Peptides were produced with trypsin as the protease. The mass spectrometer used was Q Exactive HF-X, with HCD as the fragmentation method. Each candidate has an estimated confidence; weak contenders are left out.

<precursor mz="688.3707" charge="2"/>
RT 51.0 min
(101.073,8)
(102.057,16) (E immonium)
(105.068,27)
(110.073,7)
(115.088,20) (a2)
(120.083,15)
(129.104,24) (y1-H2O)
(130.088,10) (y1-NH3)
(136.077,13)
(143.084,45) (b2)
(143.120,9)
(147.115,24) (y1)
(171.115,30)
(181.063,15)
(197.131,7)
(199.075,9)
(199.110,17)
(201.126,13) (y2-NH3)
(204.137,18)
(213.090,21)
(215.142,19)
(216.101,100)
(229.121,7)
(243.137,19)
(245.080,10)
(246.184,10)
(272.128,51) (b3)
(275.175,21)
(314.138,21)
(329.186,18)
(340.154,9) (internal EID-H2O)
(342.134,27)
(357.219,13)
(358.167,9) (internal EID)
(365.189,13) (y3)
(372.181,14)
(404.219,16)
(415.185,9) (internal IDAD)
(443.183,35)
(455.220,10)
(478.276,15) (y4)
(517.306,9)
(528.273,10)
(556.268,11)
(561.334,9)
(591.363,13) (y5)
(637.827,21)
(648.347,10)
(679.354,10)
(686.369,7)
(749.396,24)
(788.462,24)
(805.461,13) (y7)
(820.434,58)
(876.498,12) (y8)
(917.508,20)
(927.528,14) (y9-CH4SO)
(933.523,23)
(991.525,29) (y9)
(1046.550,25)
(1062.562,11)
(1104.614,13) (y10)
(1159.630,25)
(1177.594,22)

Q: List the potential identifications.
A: AAEIDADVILM[Oxidation]AK
ID confidence: 0.99
Also possible: none found
Probable second peptide in the scan: TPDEIATMIEAGK, charge 2, m/z 688.35; its peaks: 199.110 is b2, 204.137 is y2, 275.175 is y3, 314.138 is b3, 404.219 is y4, 443.183 is b4, 517.306 is y5, 556.268 is b5, 648.347 is y6, 749.396 is y7, 820.434 is y8, 933.523 is y9, 1062.562 is y10, 1177.594 is y11